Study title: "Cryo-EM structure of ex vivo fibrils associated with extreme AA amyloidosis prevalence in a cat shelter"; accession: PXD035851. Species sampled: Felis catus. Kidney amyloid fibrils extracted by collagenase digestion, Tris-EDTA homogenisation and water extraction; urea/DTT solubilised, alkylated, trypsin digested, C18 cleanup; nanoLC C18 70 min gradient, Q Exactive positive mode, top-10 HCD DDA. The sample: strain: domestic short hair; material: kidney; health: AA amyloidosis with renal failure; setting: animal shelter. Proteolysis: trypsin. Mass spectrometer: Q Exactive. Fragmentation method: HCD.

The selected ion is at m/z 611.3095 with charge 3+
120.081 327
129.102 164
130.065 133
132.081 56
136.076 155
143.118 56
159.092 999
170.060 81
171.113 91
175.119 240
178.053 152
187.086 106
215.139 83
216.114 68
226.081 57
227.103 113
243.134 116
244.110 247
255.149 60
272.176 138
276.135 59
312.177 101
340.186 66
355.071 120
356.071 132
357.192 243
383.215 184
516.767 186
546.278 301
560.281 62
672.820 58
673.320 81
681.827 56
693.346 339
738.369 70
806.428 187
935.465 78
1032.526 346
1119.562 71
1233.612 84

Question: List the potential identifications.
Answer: LGWLENSPELFYAHR
Assignment confidence: very strong, 99%

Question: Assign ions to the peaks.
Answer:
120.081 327 Imm-F
129.102 164 ?
130.065 133 ?
132.081 56 ?
136.076 155 Imm-Y
143.118 56 a2
159.092 999 Imm-W
170.060 81 ?
171.113 91 b2
175.119 240 y1
178.053 152 ?
187.086 106 ?
215.139 83 internal LE-CO
216.114 68 internal GW-CO
226.081 57 ?
227.103 113 internal PE
243.134 116 internal LE
244.110 247 internal GW
255.149 60 ?
272.176 138 ?
276.135 59 ?
312.177 101 y2
340.186 66 internal PEL
355.071 120 ?
356.071 132 ?
357.192 243 b3
383.215 184 y3
516.767 186 y8²⁺
546.278 301 y4
560.281 62 y9²⁺
672.820 58 y11-H2O²⁺
673.320 81 y11-H2O²⁺ M+1
681.827 56 y11²⁺
693.346 339 y5
738.369 70 y12²⁺
806.428 187 y6
935.465 78 y7
1032.526 346 y8
1119.562 71 y9
1233.612 84 y10

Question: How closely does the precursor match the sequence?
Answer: The m/z calculates to 611.3090, so the error is +0.7 ppm.